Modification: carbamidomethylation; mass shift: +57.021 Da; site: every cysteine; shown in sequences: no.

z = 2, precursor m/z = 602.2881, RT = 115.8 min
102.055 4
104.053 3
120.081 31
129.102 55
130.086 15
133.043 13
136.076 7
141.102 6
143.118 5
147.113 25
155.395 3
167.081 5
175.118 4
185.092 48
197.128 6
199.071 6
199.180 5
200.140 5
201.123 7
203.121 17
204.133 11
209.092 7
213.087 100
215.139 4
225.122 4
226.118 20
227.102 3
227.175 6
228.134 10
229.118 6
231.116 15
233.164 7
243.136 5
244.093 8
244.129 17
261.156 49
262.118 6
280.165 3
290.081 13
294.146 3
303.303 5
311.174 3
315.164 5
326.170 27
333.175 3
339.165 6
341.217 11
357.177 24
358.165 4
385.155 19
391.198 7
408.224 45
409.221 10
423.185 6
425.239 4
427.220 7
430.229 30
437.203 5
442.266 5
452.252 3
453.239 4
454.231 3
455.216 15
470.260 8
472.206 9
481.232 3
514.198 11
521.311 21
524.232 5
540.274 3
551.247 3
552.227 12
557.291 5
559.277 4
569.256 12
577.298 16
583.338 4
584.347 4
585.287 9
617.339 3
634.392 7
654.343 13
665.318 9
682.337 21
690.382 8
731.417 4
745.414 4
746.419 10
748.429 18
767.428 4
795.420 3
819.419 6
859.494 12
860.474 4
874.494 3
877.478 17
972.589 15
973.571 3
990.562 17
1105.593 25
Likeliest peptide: [-17.0265]-QLCEIFPEGK, secure, 99%
PTMs: cyclisation to pyroglutamate on the N-terminus
Elemental formula: C54H82N12O17S
Theoretical neutral mass: 1202.5642 Da
Explained intensity: 23%
Cleavages seen: 8 of 9
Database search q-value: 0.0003
Peak assignments:
| m/z | ion |
|---|---|
| 102.055 | imm E |
| 120.081 | imm F |
| 129.102 | y_1-H2O+ |
| 130.086 | y_1-NH3+ |
| 133.043 | imm C(cam) |
| 147.113 | y_1+ |
| 197.128 | a_2+ |
| 204.133 | y_2+ |
| 225.122 | b_2+ |
| 315.164 | y_3-H2O+ |
| 333.175 | y_3+ |
| 385.155 | b_3+ |
| 430.229 | y_4+ |
| 481.232 | y_8-H2O++ |
| 514.198 | b_4+ |
| 577.298 | y_5+ |
| 690.382 | y_6+ |
| 819.419 | y_7+ |

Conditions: Digestion was done with trypsin. Fragmentation = HCD.